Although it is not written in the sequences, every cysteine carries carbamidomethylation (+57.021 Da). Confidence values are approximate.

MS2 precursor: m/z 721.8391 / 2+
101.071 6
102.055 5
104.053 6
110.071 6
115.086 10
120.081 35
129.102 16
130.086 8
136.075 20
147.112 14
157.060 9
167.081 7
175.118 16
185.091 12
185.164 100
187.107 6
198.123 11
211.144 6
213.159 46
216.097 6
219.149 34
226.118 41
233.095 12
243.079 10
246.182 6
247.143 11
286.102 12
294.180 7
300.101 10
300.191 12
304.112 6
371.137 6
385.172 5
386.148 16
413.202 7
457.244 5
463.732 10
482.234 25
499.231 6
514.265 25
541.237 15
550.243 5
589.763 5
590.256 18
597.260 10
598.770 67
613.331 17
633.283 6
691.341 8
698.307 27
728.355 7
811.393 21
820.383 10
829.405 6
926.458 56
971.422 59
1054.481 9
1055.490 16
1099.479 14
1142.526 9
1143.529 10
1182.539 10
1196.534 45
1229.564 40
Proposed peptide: FVPQCLTDGSYR, high, 99%
PTMs: only the fixed ones
Molecular formula: C63H95N17O20S
Precursor error: -1.6 ppm
Intensity explained: 41%
Cleavages seen: 8 of 11
From protein: Uncharacterized protein LOC116307005 (LOC116307005, A0A6P8J4T9)
Protein positions: 4522-4533
Order not shown by the fragments: F1-V2, G9-Y11
Ions assigned: 101.071: imm Q, 120.081: imm F, 136.075: imm Y, 175.118: y1, 219.149: a2, 247.143: b2, 386.148: PQC internal, 482.234: y4, 499.231: PQCL internal, 541.237: y9-H2O^2, 550.243: y9^2, 589.763: y10-H2O^2, 590.256: y10-NH3^2, 597.260: y5, 598.770: y10^2, 698.307: y6, 811.393: y7, 971.422: y8, 1099.479: y9, 1196.534: y10

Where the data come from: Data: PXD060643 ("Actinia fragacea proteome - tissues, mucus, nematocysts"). The sample was taken from Actinia fragacea. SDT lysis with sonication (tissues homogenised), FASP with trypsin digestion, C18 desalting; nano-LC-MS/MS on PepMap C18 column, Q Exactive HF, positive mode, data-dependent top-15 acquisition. Sample conditions: material: nematocysts; extract: SDT buffer protein extract, trypsin digest. The digestion used trypsin. Source instrument: Q Exactive HF.